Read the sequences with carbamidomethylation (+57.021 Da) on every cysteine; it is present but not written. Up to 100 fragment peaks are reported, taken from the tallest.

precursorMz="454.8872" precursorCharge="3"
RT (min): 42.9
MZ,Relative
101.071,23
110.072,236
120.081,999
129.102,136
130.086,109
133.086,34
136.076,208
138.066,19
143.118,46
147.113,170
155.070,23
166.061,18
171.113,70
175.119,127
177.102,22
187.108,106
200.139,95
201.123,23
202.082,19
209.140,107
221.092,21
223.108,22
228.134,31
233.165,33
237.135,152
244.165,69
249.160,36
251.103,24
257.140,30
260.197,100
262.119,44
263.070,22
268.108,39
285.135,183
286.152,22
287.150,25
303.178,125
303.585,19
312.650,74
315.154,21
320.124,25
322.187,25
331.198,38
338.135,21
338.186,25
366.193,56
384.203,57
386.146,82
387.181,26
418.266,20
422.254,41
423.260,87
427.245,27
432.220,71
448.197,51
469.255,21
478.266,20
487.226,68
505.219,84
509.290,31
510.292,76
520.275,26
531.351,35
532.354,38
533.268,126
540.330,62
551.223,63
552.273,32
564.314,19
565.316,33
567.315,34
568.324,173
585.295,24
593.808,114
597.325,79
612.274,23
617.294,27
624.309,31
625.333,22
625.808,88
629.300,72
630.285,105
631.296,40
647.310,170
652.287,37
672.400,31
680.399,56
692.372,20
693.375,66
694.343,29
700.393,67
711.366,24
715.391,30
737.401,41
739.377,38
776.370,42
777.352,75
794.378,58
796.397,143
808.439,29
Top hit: FHYGFNSSYLK
Match probability: 0.99
Bond coverage: 9 of 10
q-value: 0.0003
Source protein: Epoxide hydrolase 1 (Ephx1, Q9D379)
Order not shown by the fragments: F1-H2
Annotation:
120.081 imm F
110.072 imm H
136.076 imm Y
285.135 b2
147.113 y1
129.102 y1-H2O
130.086 y1-NH3
260.197 y2
423.260 y3
505.219 b4
597.325 y5
510.292 y4
448.197 b3
652.287 b5
257.140 a2
694.343 y6-NH3
320.124 internal-SSY-H2O
711.366 y6
338.135 internal-SSY
Apparently also in the isolation window: HVFAIFNTEQR/3 at m/z 454.57, with y1 175.119, b2 237.135, y2 303.178, b3 384.203, y3 432.220, y4 533.268, b5 568.324, y5 647.310, b6 715.391, y6 794.378

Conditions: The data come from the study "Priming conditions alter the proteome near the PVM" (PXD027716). Organism of origin: Mus musculus. Experimental condition: strain: T. gondii ME49 expressing GFP and luciferase; material: bone marrow-derived dendritic cells; treatment: Toxoplasma gondii infection; time: 2 h post-infection. Digestion was done with trypsin. Acquired on Q Exactive HF with HCD.